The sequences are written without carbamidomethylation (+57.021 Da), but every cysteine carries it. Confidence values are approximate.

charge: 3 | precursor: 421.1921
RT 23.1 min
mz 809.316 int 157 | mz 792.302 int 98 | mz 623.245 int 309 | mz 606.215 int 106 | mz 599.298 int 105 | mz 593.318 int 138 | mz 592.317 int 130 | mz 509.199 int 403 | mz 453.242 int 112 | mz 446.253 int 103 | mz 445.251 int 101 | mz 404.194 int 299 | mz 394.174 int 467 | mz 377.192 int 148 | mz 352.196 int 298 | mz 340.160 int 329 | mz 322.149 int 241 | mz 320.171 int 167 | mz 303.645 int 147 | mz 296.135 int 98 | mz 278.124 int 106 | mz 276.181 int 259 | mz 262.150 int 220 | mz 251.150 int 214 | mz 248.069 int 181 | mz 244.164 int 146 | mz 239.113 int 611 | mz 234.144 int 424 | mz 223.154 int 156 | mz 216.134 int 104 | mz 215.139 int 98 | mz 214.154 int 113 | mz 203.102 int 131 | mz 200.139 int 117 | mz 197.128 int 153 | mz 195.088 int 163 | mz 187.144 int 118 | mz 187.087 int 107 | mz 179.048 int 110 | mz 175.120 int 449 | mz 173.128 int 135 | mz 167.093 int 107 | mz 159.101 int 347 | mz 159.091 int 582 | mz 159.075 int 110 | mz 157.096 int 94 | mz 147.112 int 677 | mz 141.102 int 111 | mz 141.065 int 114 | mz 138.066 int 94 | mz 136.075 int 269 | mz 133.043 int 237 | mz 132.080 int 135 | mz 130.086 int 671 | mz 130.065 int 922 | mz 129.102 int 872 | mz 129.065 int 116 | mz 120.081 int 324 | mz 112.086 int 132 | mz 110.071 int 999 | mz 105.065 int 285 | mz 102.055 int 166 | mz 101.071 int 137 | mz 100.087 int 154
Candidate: TTHLWNDCSK [high]
Precursor error: -1.0 ppm | Bonds covered: 8 of 9 | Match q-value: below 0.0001 | From protein: Mitochondrial ubiquitin ligase activator of NFKB 1 (MUL1, Q969V5) | Location: 106-115 | Protein's organism: Homo sapiens | Neutral mass: 1260.554 Da | Order taken from the database: none
Fragment matches: imm. H (110.071), y1-H2O (129.102), y1-NH3 (130.086), imm. C(cam) (133.043), y1 (147.112), imm. W (159.091), b2 (203.102), y2-H2O (216.134), y2 (234.144), b3-H2O (322.149), b3 (340.160), internal-THL (352.196), b6++ (377.192), y3 (394.174), b4 (453.242), y4 (509.199), y5-NH3 (606.215), y5 (623.245), y6-NH3 (792.302), y6 (809.316)

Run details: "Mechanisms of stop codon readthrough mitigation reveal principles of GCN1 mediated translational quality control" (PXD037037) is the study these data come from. The study covers Caenorhabditis elegans and Homo sapiens. Worm lysates were used for GFP-Trap or UV-crosslinked biotinylated-probe mRNA pull-down. Bound proteins were digested on-bead with the iST kit (trypsin) and measured label-free on a Q Exactive HF. The protein sample was treated with trypsin for digestion. Measured on Q Exactive HF (HCD).